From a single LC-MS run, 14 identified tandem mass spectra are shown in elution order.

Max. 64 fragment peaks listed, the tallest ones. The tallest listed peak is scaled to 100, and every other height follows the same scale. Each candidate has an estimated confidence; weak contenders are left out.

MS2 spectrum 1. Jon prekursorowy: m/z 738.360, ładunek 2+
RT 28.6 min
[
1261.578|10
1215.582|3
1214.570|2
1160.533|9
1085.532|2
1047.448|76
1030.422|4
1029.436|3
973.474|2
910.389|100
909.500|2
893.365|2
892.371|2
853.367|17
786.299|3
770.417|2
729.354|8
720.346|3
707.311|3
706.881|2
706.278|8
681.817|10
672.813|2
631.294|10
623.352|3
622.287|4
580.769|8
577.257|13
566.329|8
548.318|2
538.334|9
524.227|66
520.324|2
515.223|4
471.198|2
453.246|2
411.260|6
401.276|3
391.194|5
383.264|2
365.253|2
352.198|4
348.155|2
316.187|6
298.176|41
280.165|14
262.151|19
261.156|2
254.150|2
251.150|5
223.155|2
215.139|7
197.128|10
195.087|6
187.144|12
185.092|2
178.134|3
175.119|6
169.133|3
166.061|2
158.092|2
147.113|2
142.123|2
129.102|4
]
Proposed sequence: LTTIHGFEGEESR
Certainty: 0.99
Cleavages seen: 11 of 12; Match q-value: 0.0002; Measured neutral mass: 1474.705 Da; Residues whose order the peaks leave open: G9-E10
Interpreted peaks:
| m/z | ion |
|---|---|
| 158.092 | y1-NH3 |
| 175.119 | y1 |
| 187.144 | a2 |
| 195.087 | int(HG) |
| 197.128 | b2-H2O |
| 215.139 | b2 |
| 223.155 | int(IH-CO) |
| 251.150 | int(IH) |
| 262.151 | y2 |
| 298.176 | b3-H2O |
| 316.187 | b3 |
| 352.198 | int(TIH) |
| 391.194 | y3 |
| 411.260 | b4-H2O |
| 453.246 | int(TTIH) |
| 471.198 | int(HGFE) |
| 515.223 | y9-H2O++ |
| 524.227 | y9++ |
| 538.334 | a5 |
| 548.318 | b5-H2O |
| 566.329 | b5 |
| 577.257 | y5 |
| 580.769 | y10++ |
| 622.287 | y11-H2O++ |
| 623.352 | b6 |
| 631.294 | y11++ |
| 672.813 | y12-H2O++ |
| 681.817 | y12++ |
| 729.354 | p-H2O++ |
| 770.417 | b7 |
| 853.367 | y7 |
| 892.371 | y8-H2O |
| 893.365 | y8-NH3 |
| 910.389 | y8 |
| 1029.436 | y9-H2O |
| 1030.422 | y9-NH3 |
| 1047.448 | y9 |
| 1085.532 | b10 |
| 1160.533 | y10 |
| 1214.570 | b11 |
| 1215.582 | b11 isotope |
| 1261.578 | y11 |

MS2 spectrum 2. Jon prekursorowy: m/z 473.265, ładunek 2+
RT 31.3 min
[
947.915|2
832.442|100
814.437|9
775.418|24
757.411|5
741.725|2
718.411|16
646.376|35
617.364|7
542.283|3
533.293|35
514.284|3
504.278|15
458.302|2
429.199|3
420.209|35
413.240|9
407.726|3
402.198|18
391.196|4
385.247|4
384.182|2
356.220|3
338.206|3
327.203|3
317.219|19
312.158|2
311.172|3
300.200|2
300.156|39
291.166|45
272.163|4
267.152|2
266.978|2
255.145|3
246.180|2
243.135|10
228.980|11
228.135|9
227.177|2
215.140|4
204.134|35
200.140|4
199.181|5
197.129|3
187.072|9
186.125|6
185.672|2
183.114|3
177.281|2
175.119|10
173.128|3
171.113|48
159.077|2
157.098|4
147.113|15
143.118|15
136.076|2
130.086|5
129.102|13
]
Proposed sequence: LGELIESGK
Certainty: 0.99
Cleavages seen: 8 of 8; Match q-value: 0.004; Measured neutral mass: 944.515 Da; Residues whose order the peaks leave open: none
Interpreted peaks:
| m/z | ion |
|---|---|
| 129.102 | y1-H2O |
| 130.086 | y1-NH3 |
| 143.118 | a2 |
| 147.113 | y1 |
| 159.077 | int(GE-CO) |
| 171.113 | b2 |
| 186.125 | y2-H2O |
| 187.072 | int(GE) |
| 199.181 | int(LI-CO) |
| 204.134 | y2 |
| 215.140 | int(EL-CO) |
| 227.177 | int(LI) |
| 243.135 | int(EL) |
| 267.152 | y5++ |
| 272.163 | a3 |
| 291.166 | y3 |
| 300.156 | b3 |
| 338.206 | int(ELI-H2O) |
| 356.220 | int(ELI) |
| 385.247 | a4 |
| 402.198 | y4-H2O |
| 413.240 | b4 |
| 420.209 | y4 |
| 533.293 | y5 |
| 646.376 | y6 |
| 757.411 | y7-H2O |
| 775.418 | y7 |
| 814.437 | y8-H2O |
| 832.442 | y8 |

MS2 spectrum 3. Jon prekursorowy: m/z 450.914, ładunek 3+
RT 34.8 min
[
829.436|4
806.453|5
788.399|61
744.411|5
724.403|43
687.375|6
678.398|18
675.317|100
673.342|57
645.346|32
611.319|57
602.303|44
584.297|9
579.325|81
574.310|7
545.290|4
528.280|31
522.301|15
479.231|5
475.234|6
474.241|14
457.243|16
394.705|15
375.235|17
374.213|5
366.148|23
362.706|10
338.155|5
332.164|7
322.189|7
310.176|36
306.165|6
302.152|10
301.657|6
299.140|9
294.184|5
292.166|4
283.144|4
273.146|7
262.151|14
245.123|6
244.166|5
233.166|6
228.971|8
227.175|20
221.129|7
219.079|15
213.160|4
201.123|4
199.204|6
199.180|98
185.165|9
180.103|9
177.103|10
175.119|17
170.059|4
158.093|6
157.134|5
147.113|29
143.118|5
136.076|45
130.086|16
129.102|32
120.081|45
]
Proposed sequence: RGPYAGAVGFISR
Certainty: 0.99
Cleavages seen: 9 of 12; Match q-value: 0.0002; Measured neutral mass: 1349.720 Da; Residues whose order the peaks leave open: R1-Y4
Interpreted peaks:
| m/z | ion |
|---|---|
| 120.081 | F immonium |
| 136.076 | Y immonium |
| 158.093 | y1-NH3 |
| 175.119 | y1 |
| 245.123 | y2-NH3 |
| 262.151 | y2 |
| 273.146 | b5++ |
| 301.657 | b6++ |
| 375.235 | y3 |
| 474.241 | b4 |
| 522.301 | y4 |
| 545.290 | b5 |
| 574.310 | a6 |
| 579.325 | y5 |
| 584.297 | b6-H2O |
| 602.303 | b6 |
| 645.346 | a7 |
| 673.342 | b7 |
| 678.398 | y6 |
| 806.453 | y8 |
| 829.436 | b9 |

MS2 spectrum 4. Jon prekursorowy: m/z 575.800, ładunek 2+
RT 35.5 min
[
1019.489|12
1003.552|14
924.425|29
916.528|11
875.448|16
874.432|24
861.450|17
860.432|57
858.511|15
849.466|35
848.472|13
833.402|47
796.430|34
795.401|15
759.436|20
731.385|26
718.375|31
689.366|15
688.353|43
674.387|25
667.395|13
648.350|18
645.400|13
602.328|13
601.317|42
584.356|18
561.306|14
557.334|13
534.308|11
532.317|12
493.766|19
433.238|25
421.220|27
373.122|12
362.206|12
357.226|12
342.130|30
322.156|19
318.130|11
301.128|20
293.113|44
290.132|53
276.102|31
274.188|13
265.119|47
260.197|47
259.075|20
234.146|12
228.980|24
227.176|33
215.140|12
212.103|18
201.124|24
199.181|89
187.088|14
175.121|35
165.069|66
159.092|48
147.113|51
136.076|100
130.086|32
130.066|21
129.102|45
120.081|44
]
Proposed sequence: LLEM[Oxidation]NLVM[Oxidation]R
Certainty: 0.99
Cleavages seen: 6 of 8; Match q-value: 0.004; Measured neutral mass: 1149.585 Da; Residues whose order the peaks leave open: E3-M4
Interpreted peaks:
| m/z | ion |
|---|---|
| 175.121 | y1 |
| 199.181 | a2 |
| 227.176 | b2 |
| 322.156 | y2 |
| 357.226 | y3-CH4SO |
| 421.220 | y3 |
| 534.308 | y4 |
| 584.356 | y5-CH4SO |
| 648.350 | y5 |
| 731.385 | y6-CH4SO |
| 860.432 | y7-CH4SO |
| 924.425 | y7 |
| 1019.489 | y8-H2O |
Probably mixed in: YEVNLVATNK [z=2] - y1 147.113, b2 293.113, y3 362.206, y4 433.238, b6 718.375, y7 759.436, y8 858.511

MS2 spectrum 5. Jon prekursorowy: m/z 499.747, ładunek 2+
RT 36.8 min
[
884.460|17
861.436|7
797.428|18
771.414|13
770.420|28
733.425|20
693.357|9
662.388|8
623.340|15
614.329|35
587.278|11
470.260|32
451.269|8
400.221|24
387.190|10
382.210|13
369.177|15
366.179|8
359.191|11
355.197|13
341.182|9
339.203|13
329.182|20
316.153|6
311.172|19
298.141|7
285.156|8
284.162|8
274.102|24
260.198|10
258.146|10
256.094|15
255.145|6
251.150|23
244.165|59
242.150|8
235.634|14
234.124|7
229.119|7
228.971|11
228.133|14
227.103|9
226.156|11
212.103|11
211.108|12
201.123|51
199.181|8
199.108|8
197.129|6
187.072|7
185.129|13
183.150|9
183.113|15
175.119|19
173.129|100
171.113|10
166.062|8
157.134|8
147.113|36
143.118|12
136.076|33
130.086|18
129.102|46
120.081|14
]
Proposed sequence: M[Oxidation]DIYEAIK
Certainty: 0.90
Cleavages seen: 3 of 7; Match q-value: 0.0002; Measured neutral mass: 997.479 Da; Residues whose order the peaks leave open: M1-I3, Y4-A6
Interpreted peaks:
| m/z | ion |
|---|---|
| 129.102 | y1-H2O |
| 130.086 | y1-NH3 |
| 136.076 | Y immonium |
| 147.113 | y1 |
| 260.198 | y2 |
| 623.340 | y5 |

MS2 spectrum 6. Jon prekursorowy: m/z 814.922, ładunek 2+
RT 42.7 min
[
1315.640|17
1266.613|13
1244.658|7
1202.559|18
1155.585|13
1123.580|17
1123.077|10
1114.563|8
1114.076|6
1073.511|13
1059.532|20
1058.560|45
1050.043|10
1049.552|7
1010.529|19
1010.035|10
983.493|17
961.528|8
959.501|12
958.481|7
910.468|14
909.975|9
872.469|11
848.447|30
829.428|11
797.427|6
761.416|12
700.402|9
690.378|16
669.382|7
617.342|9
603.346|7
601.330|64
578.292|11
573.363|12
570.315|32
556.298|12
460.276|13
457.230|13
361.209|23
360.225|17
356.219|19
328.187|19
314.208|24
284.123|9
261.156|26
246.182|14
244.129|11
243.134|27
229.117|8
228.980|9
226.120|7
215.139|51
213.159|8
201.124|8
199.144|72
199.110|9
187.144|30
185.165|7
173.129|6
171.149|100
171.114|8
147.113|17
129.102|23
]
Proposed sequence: TLVLEDEEVPAGTQK
Certainty: 0.99
Cleavages seen: 8 of 14; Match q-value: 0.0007; Measured neutral mass: 1627.829 Da; Residues whose order the peaks leave open: T1-L2, P10-Q14
Interpreted peaks:
| m/z | ion |
|---|---|
| 129.102 | y1-H2O |
| 147.113 | y1 |
| 187.144 | a2 |
| 215.139 | b2 |
| 226.120 | int(PAG) |
| 314.208 | b3 |
| 457.230 | int(VLED) |
| 601.330 | y6 |
| 700.402 | y7 |
| 958.481 | y9 |
| 1073.511 | y10 |
| 1202.559 | y11 |
| 1315.640 | y12 |

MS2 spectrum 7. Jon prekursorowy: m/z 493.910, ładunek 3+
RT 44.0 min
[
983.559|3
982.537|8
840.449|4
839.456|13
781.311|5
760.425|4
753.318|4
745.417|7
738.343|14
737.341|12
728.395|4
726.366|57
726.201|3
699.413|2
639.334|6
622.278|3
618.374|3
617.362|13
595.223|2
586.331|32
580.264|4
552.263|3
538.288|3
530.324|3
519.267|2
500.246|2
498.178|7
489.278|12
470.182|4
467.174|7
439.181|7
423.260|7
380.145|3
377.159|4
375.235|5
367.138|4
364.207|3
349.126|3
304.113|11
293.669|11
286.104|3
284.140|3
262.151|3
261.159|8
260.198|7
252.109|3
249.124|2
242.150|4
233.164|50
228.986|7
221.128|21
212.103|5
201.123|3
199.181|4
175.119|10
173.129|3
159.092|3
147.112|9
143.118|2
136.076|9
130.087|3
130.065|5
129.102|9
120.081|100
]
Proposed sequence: MDNHPWLPNISR
Certainty: 0.99
Cleavages seen: 8 of 11; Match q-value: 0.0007; Measured neutral mass: 1478.708 Da; Residues whose order the peaks leave open: M1-H4
Interpreted peaks:
| m/z | ion |
|---|---|
| 159.092 | W immonium |
| 175.119 | y1 |
| 262.151 | y2 |
| 293.669 | y5++ |
| 375.235 | y3 |
| 439.181 | b7-NH3++ |
| 470.182 | a4 |
| 489.278 | y4 |
| 498.178 | b4 |
| 586.331 | y5 |
| 595.223 | b5 |
| 699.413 | y6 |
| 753.318 | a6 |
| 781.311 | b6 |
| 982.537 | y8 |

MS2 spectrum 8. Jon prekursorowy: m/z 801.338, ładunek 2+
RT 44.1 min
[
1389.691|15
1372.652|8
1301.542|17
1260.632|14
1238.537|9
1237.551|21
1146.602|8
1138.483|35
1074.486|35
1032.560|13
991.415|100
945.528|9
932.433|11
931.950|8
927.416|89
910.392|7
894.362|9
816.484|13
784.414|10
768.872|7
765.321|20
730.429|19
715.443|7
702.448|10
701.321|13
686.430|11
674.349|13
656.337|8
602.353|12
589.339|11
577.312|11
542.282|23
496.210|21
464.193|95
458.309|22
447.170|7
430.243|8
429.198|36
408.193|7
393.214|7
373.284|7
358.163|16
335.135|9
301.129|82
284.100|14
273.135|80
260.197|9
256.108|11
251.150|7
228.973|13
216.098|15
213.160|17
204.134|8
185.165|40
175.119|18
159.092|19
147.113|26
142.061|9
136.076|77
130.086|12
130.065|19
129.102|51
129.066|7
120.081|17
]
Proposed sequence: NWYFPEGGNEGGM[Oxidation]K
Certainty: 0.99
Cleavages seen: 6 of 13; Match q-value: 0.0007; Measured neutral mass: 1600.661 Da; Residues whose order the peaks leave open: N1-W2, P5-E6, G7-E10, G11-M13
Interpreted peaks:
| m/z | ion |
|---|---|
| 120.081 | F immonium |
| 129.102 | y1-H2O |
| 130.086 | y1-NH3 |
| 136.076 | Y immonium |
| 147.113 | y1 |
| 159.092 | W immonium |
| 273.135 | a2 |
| 284.100 | b2-NH3 |
| 301.129 | b2 |
| 408.193 | y4 |
| 447.170 | b3-NH3 |
| 464.193 | b3 |
| 496.210 | y10++ |
| 701.321 | y8-CH4SO |
| 765.321 | y8 |
| 927.416 | y10-CH4SO |
| 991.415 | y10 |
| 1074.486 | y11-CH4SO |
| 1138.483 | y11 |
| 1237.551 | y12-CH4SO |
| 1301.542 | y12 |

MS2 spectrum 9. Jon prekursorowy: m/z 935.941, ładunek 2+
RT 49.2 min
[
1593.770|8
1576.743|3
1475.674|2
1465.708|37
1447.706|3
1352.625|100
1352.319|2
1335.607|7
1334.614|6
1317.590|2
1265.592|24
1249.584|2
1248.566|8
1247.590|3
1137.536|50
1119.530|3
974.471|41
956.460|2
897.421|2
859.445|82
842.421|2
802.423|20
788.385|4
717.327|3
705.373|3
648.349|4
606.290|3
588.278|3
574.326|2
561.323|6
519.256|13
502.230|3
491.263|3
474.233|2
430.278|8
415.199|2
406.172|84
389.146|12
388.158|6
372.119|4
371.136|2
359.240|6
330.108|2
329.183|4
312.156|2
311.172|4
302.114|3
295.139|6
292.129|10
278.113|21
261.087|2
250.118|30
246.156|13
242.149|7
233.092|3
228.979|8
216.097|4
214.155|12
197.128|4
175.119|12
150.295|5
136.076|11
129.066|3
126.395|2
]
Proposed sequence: NYQISQYDGPGSMAIAR
Certainty: 0.99
Cleavages seen: 15 of 16; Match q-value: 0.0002; Measured neutral mass: 1869.867 Da; Residues whose order the peaks leave open: N1-Y2
Interpreted peaks:
| m/z | ion |
|---|---|
| 136.076 | Y immonium |
| 175.119 | y1 |
| 214.155 | int(QI-CO) |
| 216.097 | int(SQ) |
| 242.149 | int(QI) |
| 246.156 | y2 |
| 250.118 | a2 |
| 261.087 | b2-NH3 |
| 278.113 | b2 |
| 292.129 | int(YQ) |
| 311.172 | int(QIS-H2O) |
| 329.183 | int(QIS) |
| 359.240 | y3 |
| 388.158 | b3-H2O |
| 389.146 | b3-NH3 |
| 406.172 | b3 |
| 430.278 | y4 |
| 491.263 | a4 |
| 502.230 | b4-NH3 |
| 519.256 | b4 |
| 561.323 | y5 |
| 588.278 | b5-H2O |
| 606.290 | b5 |
| 648.349 | y6 |
| 705.373 | y7 |
| 717.327 | b6-NH3 |
| 788.385 | y15-H2O++ |
| 802.423 | y8 |
| 842.421 | y9-NH3 |
| 859.445 | y9 |
| 956.460 | y10-H2O |
| 974.471 | y10 |
| 1119.530 | y11-H2O |
| 1137.536 | y11 |
| 1247.590 | y12-H2O |
| 1248.566 | y12-NH3 |
| 1265.592 | y12 |
| 1334.614 | y13-H2O |
| 1335.607 | y13-NH3 |
| 1352.625 | y13 |
| 1447.706 | y14-H2O |
| 1465.708 | y14 |
| 1576.743 | y15-NH3 |
| 1593.770 | y15 |

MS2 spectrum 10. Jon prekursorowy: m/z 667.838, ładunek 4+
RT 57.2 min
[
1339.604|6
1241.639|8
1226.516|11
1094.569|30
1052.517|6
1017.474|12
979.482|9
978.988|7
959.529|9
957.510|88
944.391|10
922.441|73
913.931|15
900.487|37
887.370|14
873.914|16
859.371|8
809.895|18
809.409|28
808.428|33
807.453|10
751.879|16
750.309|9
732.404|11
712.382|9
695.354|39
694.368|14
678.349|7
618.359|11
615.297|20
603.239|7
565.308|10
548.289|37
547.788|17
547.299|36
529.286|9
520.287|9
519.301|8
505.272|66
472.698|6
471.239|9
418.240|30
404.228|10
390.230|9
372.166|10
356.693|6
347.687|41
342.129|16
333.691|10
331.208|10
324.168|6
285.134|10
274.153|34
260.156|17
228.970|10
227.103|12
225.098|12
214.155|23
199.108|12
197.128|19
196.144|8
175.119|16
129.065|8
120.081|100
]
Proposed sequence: QIVSHFLPEDFNFHGPANISSGVR
Certainty: 0.99
Cleavages seen: 16 of 23; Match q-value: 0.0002; Measured neutral mass: 2667.323 Da; Residues whose order the peaks leave open: Q1-H5, E9-D10, P16-A17, G22-V23
Interpreted peaks:
| m/z | ion |
|---|---|
| 120.081 | F immonium |
| 175.119 | y1 |
| 199.108 | int(PE-CO) |
| 214.155 | a2 |
| 225.098 | int(SH) |
| 227.103 | int(PE) |
| 274.153 | b5-H2O++ |
| 285.134 | int(HF) |
| 324.168 | int(VSH) |
| 331.208 | y3 |
| 342.129 | int(PED) |
| 347.687 | b6-H2O++ |
| 356.693 | b6++ |
| 372.166 | int(SHF) |
| 404.228 | b7-H2O++ |
| 418.240 | y4 |
| 471.239 | int(VSHF) |
| 505.272 | y5 |
| 547.299 | b5-H2O |
| 547.788 | y11++ |
| 548.289 | b5-NH3 |
| 565.308 | b5 |
| 603.239 | int(PEDFN) |
| 615.297 | y17+++ |
| 618.359 | y6 |
| 678.349 | y13++ |
| 694.368 | b6-H2O |
| 695.354 | b6-NH3 |
| 712.382 | b6 |
| 732.404 | y7 |
| 750.309 | int(PEDFNF) |
| 751.879 | y14++ |
| 807.453 | b7-H2O |
| 808.428 | b7-NH3 |
| 873.914 | y16++ |
| 900.487 | y9 |
| 913.931 | y17-NH3++ |
| 922.441 | y17++ |
| 957.510 | y10 |
| 978.988 | y18++ |
| 979.482 | y18++ isotope |
| 1017.474 | b18-NH3++ |
| 1052.517 | y19++ |
| 1094.569 | y11 |
| 1241.639 | y12 |

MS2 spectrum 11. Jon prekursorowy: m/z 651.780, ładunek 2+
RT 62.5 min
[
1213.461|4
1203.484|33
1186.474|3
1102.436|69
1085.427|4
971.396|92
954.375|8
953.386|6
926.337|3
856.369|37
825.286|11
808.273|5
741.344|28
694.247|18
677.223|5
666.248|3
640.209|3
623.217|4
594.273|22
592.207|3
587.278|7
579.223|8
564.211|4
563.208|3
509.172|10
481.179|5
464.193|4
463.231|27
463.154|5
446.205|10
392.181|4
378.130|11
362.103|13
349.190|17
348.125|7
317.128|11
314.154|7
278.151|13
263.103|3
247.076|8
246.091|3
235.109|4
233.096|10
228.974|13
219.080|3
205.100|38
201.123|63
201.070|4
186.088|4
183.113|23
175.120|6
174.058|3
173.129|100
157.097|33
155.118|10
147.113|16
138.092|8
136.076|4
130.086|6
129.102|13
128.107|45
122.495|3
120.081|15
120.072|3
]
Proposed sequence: VTMDDFMNAMK
Certainty: 0.99
Cleavages seen: 10 of 10; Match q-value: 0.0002; Measured neutral mass: 1301.545 Da; Residues whose order the peaks leave open: none
Interpreted peaks:
| m/z | ion |
|---|---|
| 120.081 | F immonium |
| 129.102 | y1-H2O |
| 130.086 | y1-NH3 |
| 147.113 | y1 |
| 173.129 | a2 |
| 183.113 | b2-H2O |
| 186.088 | int(NA) |
| 201.123 | b2 |
| 205.100 | int(TM-CO) |
| 219.080 | int(MD-CO) |
| 233.096 | int(TM) |
| 235.109 | int(DF-CO) |
| 246.091 | int(MN) |
| 247.076 | int(MD) |
| 263.103 | int(DF) |
| 278.151 | y2 |
| 314.154 | b3-H2O |
| 317.128 | int(MNA) |
| 348.125 | int(TMD) |
| 349.190 | y3 |
| 362.103 | int(MDD) |
| 378.130 | int(DDF) |
| 446.205 | y4-NH3 |
| 463.231 | y4 |
| 464.193 | int(FMNA) |
| 509.172 | int(MDDF) |
| 594.273 | y5 |
| 741.344 | y6 |
| 856.369 | y7 |
| 953.386 | y8-H2O |
| 954.375 | b8 |
| 971.396 | y8 |
| 1102.436 | y9 |
| 1203.484 | y10 |

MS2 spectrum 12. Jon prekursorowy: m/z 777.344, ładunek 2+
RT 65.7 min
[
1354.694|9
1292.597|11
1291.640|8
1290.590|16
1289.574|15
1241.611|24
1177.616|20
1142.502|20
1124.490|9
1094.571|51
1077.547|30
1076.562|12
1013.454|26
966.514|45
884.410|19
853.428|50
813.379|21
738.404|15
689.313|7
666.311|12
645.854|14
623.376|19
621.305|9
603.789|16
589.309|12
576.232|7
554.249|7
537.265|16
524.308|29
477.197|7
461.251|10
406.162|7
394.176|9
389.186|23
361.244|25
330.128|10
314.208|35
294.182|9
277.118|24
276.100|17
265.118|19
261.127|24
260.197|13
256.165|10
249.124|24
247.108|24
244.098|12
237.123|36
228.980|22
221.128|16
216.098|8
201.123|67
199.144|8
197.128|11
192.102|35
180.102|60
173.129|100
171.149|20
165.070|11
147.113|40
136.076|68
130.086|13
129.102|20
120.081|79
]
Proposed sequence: YTFEEAFENEFK
Certainty: 0.99
Cleavages seen: 9 of 11; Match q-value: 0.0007; Measured neutral mass: 1552.673 Da; Residues whose order the peaks leave open: Y1-T2, N9-E10
Interpreted peaks:
| m/z | ion |
|---|---|
| 120.081 | F immonium |
| 129.102 | y1-H2O |
| 130.086 | y1-NH3 |
| 136.076 | Y immonium |
| 147.113 | y1 |
| 237.123 | a2 |
| 247.108 | b2-H2O |
| 265.118 | b2 |
| 294.182 | y2 |
| 330.128 | int(EEA) |
| 394.176 | b3-H2O |
| 406.162 | int(FEE) |
| 477.197 | int(FEEA) |
| 537.265 | y4 |
| 666.311 | y5 |
| 813.379 | y6 |
| 884.410 | y7 |
| 1013.454 | y8 |
| 1124.490 | y9-H2O |
| 1142.502 | y9 |
| 1289.574 | y10 |

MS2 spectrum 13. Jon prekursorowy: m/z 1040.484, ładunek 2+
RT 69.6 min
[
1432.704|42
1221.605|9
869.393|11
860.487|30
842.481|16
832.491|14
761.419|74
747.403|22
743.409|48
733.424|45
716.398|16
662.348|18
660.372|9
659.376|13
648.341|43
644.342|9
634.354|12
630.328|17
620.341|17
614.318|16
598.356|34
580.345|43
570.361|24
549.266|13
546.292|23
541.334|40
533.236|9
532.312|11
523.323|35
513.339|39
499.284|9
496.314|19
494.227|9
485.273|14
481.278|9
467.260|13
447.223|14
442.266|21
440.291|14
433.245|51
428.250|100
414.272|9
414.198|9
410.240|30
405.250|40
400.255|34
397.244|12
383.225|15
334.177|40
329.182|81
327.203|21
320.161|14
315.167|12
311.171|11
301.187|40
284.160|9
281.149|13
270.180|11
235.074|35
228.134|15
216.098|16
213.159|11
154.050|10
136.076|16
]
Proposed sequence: SM[Oxidation]LNADPNGPVVMMITDMK
Certainty: 0.90
Cleavages seen: 6 of 18; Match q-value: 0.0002; Measured neutral mass: 2078.953 Da; Residues whose order the peaks leave open: S1-M2, L3-A5, P7-N8, G9-V12, M13-I15, T16-K19
Interpreted peaks:
| m/z | ion |
|---|---|
| 235.074 | b2 |
| 284.160 | b3-CH4SO |
| 320.161 | a3 |
| 494.227 | y4 |
| 533.236 | b5 |
| 869.393 | y7 |
| 1221.605 | y11 |
| 1432.704 | y13 |

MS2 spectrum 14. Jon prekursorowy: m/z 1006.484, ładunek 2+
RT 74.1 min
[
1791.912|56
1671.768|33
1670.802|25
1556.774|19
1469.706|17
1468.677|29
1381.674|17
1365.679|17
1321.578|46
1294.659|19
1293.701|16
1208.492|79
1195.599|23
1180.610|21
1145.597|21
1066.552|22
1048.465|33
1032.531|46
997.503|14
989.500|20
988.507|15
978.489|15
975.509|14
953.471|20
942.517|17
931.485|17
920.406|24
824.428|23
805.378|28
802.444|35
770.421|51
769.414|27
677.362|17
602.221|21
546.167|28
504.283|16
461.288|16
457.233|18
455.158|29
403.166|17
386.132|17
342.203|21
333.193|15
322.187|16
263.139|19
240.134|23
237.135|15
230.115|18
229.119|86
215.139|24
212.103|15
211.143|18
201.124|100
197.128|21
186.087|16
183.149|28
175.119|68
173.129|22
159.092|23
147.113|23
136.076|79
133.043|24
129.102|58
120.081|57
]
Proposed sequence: DLIDSSWELEFTDKWK
Certainty: 0.99
Cleavages seen: 12 of 15; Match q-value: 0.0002; Measured neutral mass: 2010.953 Da; Residues whose order the peaks leave open: D1-L2, T12-D13
Interpreted peaks:
| m/z | ion |
|---|---|
| 120.081 | F immonium |
| 129.102 | y1-H2O |
| 147.113 | y1 |
| 159.092 | W immonium |
| 201.124 | a2 |
| 229.119 | b2 |
| 333.193 | y2 |
| 342.203 | b3 |
| 457.233 | b4 |
| 461.288 | y3 |
| 677.362 | y5 |
| 824.428 | y6 |
| 953.471 | y7 |
| 1066.552 | y8 |
| 1195.599 | y9 |
| 1381.674 | y10 |

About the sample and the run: Sample details: organism: Metallosphaera javensis and Candidatus Micrarchaeota ARM-1; material: whole cells; treatment: co-culture with symbiont ARM-1. The digesting enzyme was trypsin. The fragmentation method was HCD, and the measurements were made on Orbitrap Exploris 480.